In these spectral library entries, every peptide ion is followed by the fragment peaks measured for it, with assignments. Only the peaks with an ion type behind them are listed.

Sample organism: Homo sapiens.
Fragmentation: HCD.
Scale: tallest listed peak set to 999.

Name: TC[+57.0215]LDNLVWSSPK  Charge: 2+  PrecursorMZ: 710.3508
129.102 171 y1-18
130.086 82 y1-17
133.043 89 C(cam) immonium
147.113 238 y1
159.092 77 W immonium
200.139 74 int NL-28
226.155 179 y2-18
228.134 81 int NL
230.078 125 int DN
234.091 378 a2
244.166 906 y2
246.127 304 int C[+57.0215]L-28
262.086 999 b2
274.121 85 int C[+57.0215]L
327.204 88 int NLV
331.198 463 y3
343.162 512 int LDN
375.171 80 b3
389.149 169 int C[+57.0215]LD
400.220 75 y4-18
418.230 400 y4
442.232 178 int DNLV
456.246 128 int LDNL
490.197 114 b4
586.300 62 y5-18
587.216 89 b5-17
604.310 843 y5
703.378 465 y6
717.328 70 b6
816.463 180 y7
930.507 284 y8
1045.535 415 y9
1158.618 375 y10
How sure: very high

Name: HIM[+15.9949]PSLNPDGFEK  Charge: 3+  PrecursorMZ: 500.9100
110.071 999 H immonium
120.081 590 F immonium
129.102 991 y1-18
130.086 284 y1-17
147.112 434 y1
157.097 521 int PS-28
167.081 187 int PS-18
173.128 71 int SL-28
183.113 86 int SL-18
185.092 100 int PS
199.596 92 b3^2+
201.123 83 int SL
213.086 178 int PD
223.156 180 a2
228.134 95 int LN
245.095 115 int M[+15.9949]P
251.150 381 b2
258.144 153 y2-18
270.107 198 int PDG
276.155 129 y2
282.633 591 b5-18^2+
291.638 305 b5^2+
334.186 118 b3-64
346.665 481 y6^2+
380.174 650 b3-18
398.185 563 b3
417.175 101 int PDGF
480.244 374 y4
546.222 121 int PDGFE
564.258 362 b5-18
582.269 368 b5
595.270 262 y5
674.314 87 y6-18
677.346 124 b6-18
692.323 980 y6
695.354 162 b6
806.367 118 y7
809.390 83 b7
How sure: very high

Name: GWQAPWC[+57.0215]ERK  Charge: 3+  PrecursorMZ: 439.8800
129.102 457 y1-18
130.086 96 y1-17
133.043 51 C(cam) immonium
141.102 96 int AP-28
147.113 134 y1
159.091 291 W immonium
169.097 81 int AP
172.108 307 int QA-28
200.103 130 int QA
216.113 999 a2
226.097 54 b2-18
244.108 433 b2
256.144 165 int PW-28
284.139 176 int PW
303.213 128 y2
389.686 97 y5^2+
429.701 63 y6-17^2+
432.255 167 y3
438.213 931 y6^2+
473.731 202 y7^2+
528.755 200 y8-18^2+
529.250 329 y8-17^2+
592.286 435 y4
778.365 391 y5
858.389 48 y6-17
875.418 666 y6
How sure: high

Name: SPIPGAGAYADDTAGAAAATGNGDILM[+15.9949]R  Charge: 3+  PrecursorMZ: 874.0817
157.096 129 a2
175.118 163 y1
185.092 311 b2
200.103 101 int AGA
226.118 133 int PGA
258.155 95 y2-64
298.175 639 b3
322.155 99 y2
354.179 85 int PGAGA
371.239 80 y3-64
435.237 305 y3
484.321 120 y4-64
651.346 148 b8
656.373 108 y6-64
720.374 166 y6
770.416 115 y7-64
814.404 166 b9
827.437 748 y8-64
885.449 161 b10
891.431 999 y8
992.481 767 y9
999.517 432 y10-64
1063.514 589 y10
1070.553 167 y11-64
1115.513 113 b12
1134.554 375 y11
1205.590 185 y12
1216.534 140 b13
How sure: very high